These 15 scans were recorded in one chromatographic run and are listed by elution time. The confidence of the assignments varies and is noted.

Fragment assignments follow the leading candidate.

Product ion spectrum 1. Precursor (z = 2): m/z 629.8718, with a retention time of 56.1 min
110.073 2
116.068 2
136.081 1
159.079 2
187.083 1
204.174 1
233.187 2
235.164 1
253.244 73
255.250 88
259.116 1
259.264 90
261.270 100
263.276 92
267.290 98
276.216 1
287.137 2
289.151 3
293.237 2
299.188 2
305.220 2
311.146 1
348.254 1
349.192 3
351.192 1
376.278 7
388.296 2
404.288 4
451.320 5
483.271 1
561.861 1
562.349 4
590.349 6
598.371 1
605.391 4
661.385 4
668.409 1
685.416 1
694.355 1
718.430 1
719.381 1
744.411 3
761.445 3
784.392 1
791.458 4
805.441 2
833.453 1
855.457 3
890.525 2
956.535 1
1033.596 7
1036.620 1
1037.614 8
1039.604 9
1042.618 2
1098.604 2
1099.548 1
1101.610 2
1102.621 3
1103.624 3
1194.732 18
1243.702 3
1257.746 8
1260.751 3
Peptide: unassigned

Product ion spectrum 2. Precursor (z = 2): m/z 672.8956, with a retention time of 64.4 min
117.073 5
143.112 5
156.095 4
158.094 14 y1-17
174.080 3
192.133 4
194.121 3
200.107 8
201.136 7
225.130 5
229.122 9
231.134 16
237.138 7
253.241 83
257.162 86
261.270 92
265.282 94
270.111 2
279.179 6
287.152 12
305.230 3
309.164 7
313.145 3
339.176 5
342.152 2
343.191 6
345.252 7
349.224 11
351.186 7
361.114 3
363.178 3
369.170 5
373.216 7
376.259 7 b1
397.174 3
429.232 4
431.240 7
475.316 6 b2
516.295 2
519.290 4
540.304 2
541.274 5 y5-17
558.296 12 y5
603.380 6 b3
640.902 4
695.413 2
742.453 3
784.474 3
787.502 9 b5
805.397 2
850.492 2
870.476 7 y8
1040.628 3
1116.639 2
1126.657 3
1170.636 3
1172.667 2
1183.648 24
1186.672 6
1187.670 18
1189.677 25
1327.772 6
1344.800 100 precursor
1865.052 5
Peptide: (tmtpro)-AVQALPSQAR, long shot, 35%

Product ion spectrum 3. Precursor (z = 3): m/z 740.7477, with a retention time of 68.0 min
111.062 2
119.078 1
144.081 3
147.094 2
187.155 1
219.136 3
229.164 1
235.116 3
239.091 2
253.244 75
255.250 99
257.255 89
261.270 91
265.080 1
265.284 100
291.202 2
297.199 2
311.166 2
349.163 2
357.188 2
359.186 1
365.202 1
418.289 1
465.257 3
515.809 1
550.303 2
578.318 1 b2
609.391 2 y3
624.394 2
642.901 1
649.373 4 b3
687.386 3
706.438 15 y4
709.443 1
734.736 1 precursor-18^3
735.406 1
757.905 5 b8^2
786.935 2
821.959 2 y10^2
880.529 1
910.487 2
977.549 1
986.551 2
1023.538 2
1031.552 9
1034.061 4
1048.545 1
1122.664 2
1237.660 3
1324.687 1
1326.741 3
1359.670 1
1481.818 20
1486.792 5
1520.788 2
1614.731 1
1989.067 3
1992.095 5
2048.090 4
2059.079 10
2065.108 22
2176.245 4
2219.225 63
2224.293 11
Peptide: (tmtpro)-C(cam)IAC(cam)ESGK(tmtpro)PGTK(tmtpro), toss-up, 50%

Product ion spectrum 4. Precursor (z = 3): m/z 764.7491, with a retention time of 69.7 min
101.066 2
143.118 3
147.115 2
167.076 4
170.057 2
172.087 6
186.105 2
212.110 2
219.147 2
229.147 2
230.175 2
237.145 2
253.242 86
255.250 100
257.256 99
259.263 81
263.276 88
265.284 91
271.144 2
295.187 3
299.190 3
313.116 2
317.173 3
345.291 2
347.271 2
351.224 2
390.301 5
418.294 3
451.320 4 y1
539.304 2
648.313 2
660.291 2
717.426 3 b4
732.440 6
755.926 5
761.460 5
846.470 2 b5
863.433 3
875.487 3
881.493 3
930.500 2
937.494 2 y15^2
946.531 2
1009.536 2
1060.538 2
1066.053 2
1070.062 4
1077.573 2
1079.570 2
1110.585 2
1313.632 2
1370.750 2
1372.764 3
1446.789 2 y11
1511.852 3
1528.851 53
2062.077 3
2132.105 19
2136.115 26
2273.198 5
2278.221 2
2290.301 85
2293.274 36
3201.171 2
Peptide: (tmtpro)-NGQIEC(cam)SIGGPNPGRK(tmtpro), toss-up, 50%

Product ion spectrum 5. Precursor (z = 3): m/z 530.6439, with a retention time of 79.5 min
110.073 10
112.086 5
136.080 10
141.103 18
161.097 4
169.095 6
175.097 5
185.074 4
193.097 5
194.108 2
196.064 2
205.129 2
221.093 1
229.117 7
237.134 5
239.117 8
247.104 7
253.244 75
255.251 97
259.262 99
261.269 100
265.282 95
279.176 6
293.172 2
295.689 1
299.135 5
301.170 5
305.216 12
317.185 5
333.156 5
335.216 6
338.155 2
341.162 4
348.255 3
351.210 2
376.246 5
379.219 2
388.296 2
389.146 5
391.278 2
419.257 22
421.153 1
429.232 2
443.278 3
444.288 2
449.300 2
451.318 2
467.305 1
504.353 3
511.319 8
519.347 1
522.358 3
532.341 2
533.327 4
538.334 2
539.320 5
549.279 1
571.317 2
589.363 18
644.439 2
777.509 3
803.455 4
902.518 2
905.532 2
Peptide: none found

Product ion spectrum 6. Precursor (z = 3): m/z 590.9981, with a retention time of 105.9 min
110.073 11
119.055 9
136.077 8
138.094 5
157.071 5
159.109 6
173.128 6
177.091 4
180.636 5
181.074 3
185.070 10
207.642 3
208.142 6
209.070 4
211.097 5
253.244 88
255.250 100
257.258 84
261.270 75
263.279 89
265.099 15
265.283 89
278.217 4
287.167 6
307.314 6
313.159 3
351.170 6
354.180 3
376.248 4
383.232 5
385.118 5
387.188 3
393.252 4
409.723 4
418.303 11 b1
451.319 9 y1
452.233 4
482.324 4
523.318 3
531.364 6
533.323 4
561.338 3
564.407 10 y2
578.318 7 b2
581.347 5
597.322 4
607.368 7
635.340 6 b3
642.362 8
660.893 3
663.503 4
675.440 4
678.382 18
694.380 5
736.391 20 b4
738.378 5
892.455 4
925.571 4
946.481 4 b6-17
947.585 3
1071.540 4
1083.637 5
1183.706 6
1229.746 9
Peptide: (tmtpro)-LC(cam)GTLNEDLK(tmtpro), toss-up, 40%

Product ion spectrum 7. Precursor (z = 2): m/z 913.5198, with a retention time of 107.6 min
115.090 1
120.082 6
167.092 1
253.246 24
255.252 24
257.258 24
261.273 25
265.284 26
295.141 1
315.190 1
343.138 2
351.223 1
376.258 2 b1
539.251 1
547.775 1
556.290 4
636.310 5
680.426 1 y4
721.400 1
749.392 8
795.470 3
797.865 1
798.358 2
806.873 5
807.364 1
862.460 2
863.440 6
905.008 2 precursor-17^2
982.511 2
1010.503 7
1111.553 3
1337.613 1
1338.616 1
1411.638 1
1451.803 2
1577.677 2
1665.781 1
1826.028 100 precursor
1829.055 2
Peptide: (tmtpro)-APC(cam)LTALDTAGK(tmtpro), toss-up, 55%

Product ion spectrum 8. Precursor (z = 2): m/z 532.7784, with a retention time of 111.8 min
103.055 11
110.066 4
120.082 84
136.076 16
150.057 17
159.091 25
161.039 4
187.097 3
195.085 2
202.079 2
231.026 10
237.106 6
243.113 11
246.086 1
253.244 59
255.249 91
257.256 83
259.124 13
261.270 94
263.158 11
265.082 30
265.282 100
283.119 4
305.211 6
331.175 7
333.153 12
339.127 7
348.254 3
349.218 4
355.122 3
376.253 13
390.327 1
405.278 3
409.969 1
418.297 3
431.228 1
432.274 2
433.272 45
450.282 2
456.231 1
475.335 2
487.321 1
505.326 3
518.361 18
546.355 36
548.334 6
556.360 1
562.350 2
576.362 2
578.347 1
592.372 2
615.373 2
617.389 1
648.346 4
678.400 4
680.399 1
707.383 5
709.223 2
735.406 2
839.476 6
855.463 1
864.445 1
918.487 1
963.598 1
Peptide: not identified

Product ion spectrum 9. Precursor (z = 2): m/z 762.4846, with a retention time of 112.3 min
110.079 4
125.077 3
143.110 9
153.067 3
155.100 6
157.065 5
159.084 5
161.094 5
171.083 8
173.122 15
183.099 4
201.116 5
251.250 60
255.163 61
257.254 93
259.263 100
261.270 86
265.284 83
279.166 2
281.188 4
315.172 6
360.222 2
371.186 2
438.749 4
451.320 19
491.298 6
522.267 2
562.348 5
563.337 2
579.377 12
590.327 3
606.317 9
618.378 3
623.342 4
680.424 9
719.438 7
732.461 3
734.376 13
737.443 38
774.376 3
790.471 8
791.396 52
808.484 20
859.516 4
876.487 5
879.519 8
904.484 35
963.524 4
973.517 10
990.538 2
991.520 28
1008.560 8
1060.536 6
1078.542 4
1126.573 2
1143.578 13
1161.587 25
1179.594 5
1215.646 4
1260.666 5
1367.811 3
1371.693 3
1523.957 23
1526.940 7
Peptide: not identified
Some peaks fit a peptide that may have been co-isolated: (tmtpro)-WDQGLSSTVEAAGTQK(tmtpro) (3+, m/z 762.74): y1 = 451.320, y2 = 579.377, b2 = 606.317, y3 = 680.424, b3 = 734.376, y4 = 737.443, b4 = 791.396, y5 = 808.484, y6 = 879.519, b5 = 904.484, b6 = 991.520, y7 = 1008.560, b7 = 1078.542, b8 = 1179.594

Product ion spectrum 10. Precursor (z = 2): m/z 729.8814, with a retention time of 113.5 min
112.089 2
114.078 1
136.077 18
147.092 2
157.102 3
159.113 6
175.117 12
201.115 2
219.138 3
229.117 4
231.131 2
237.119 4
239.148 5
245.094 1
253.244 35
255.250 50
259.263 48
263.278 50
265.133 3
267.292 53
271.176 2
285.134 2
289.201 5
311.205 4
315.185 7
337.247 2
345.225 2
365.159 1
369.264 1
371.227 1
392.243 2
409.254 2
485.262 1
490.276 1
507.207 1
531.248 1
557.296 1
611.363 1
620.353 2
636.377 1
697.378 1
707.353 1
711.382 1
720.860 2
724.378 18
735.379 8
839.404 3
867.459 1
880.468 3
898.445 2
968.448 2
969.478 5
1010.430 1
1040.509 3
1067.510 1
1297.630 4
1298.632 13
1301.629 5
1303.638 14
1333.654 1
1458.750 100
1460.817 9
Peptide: no peptide assigned

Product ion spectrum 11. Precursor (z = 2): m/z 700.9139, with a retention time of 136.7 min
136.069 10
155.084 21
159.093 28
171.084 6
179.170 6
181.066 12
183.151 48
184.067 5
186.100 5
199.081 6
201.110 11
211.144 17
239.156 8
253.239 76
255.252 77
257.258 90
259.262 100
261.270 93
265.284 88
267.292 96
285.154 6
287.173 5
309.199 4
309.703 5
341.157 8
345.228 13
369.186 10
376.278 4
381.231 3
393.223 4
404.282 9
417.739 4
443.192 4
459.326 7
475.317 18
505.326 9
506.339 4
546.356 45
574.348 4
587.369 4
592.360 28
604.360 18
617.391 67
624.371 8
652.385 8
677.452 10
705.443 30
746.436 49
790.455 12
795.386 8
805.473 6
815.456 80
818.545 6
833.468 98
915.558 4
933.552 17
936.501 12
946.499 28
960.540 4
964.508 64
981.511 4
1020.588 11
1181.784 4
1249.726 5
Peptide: unassigned

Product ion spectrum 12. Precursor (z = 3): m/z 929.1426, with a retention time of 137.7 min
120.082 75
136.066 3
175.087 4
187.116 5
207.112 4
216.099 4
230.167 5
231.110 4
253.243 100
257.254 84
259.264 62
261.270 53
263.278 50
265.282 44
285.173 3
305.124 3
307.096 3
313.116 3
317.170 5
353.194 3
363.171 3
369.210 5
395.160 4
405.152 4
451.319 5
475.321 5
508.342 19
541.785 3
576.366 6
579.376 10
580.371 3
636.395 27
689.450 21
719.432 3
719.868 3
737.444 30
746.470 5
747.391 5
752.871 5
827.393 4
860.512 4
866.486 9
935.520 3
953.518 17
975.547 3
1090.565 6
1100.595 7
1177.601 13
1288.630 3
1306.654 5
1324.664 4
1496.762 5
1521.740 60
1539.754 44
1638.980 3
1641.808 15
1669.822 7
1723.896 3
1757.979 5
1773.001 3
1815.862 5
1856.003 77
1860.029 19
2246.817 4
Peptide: no reliable match

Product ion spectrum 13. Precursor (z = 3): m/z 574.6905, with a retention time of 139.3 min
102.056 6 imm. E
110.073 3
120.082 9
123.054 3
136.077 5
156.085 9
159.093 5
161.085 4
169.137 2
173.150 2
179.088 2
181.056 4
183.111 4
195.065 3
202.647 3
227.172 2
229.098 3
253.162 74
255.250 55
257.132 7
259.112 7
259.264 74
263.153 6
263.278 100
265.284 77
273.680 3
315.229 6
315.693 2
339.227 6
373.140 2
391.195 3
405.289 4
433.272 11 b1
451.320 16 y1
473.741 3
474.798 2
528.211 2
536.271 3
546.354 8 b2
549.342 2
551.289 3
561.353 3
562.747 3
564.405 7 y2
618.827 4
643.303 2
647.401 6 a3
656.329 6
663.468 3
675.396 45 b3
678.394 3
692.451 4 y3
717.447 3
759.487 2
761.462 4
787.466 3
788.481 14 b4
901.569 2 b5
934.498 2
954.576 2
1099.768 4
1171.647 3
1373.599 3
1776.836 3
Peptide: (tmtpro)-QLELLEQLK(tmtpro), very likely, 95%
Monoisotopic mass: 1721.0584 Da
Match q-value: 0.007

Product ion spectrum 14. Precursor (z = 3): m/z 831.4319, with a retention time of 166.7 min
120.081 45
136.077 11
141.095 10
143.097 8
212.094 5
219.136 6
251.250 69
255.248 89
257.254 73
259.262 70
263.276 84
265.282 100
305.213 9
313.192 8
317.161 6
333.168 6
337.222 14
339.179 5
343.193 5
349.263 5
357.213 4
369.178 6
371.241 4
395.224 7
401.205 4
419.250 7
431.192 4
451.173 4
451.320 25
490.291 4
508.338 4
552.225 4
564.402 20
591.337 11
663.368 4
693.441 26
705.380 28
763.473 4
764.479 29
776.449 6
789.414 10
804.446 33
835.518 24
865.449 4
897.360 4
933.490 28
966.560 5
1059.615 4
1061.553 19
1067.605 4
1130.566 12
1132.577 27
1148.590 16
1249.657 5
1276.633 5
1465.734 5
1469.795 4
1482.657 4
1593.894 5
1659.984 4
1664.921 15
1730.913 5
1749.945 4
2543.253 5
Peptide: unknown

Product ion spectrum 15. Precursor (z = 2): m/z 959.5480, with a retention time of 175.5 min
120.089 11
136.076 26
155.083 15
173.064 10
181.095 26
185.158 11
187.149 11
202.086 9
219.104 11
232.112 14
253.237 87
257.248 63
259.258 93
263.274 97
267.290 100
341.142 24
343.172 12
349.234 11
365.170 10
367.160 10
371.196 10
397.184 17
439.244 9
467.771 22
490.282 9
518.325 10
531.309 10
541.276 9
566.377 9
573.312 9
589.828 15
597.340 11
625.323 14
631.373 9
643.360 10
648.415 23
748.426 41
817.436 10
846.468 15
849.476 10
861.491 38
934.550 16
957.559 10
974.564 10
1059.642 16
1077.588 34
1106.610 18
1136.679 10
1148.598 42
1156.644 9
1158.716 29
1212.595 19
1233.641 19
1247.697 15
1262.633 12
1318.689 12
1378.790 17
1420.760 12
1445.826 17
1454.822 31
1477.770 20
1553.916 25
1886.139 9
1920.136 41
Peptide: no reliable match

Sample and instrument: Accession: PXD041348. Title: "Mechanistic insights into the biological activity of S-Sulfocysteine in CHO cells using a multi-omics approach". The sample derives from Cricetulus griseus. Conditions of this sample: run type: fraction series; strain: CHO-K1 GS; material: cells; extract: tryptic peptides, high pH reversed-phase fraction; fraction: fraction 3. The peptides come from proteins digested with trypsin. MS used: timsTOF Pro.